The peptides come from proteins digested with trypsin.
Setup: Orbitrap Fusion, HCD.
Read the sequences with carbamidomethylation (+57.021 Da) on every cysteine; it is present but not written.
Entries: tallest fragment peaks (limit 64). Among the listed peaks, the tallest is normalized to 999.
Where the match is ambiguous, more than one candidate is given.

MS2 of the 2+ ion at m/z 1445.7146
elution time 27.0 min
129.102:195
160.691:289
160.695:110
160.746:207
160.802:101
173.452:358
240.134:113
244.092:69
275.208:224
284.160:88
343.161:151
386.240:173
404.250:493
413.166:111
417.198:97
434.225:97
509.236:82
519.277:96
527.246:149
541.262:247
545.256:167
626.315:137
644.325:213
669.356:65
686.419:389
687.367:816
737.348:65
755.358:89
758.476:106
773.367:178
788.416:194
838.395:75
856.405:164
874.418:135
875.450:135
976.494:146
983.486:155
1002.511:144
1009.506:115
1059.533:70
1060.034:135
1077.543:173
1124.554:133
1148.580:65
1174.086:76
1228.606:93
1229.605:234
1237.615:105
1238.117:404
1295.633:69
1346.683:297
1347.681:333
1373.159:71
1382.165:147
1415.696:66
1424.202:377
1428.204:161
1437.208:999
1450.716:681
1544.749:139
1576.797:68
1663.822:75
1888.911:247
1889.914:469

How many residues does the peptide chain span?
The peptide has 28 residues.

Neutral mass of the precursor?
The calculation (m/z − 1.00728) × 2 returns 2889.415 Da.

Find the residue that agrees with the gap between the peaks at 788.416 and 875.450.
Delta = 87.034; match: serine (S) (residue mass 87.032).

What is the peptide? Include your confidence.
1) TTVDQVETKPESGATPTATTSTPADEKK - 99%

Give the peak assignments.
* 129.102 = y1-H2O
* 244.092 = int DQ
* 275.208 = y2
* 284.160 = b3-H2O
* 343.161 = int VDQ
* 386.240 = y3-H2O
* 404.250 = y3
* 413.166 = int PADE
* 417.198 = b4
* 519.277 = y4
* 527.246 = b5-H2O
* 541.262 = int PADEK
* 545.256 = b5
* 626.315 = b6-H2O
* 644.325 = b6
* 669.356 = y6-H2O
* 687.367 = y6
* 755.358 = b7-H2O
* 773.367 = b7
* 788.416 = y7
* 856.405 = b8-H2O
* 874.418 = b8
* 875.450 = y8
* 976.494 = y9
* 1002.511 = b9
* 1059.533 = y21^2+
* 1060.034 = y21^2+ isotope
* 1077.543 = y10
* 1148.580 = y11
* 1228.606 = b11
* 1237.615 = y24^2+
* 1346.683 = y13
* 1347.681 = y13 isotope
* 1437.208 = prec-NH3^2+
* 1544.749 = b15
* 1888.911 = y19
* 1889.914 = y19 isotope

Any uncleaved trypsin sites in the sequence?
1 in total, after K27.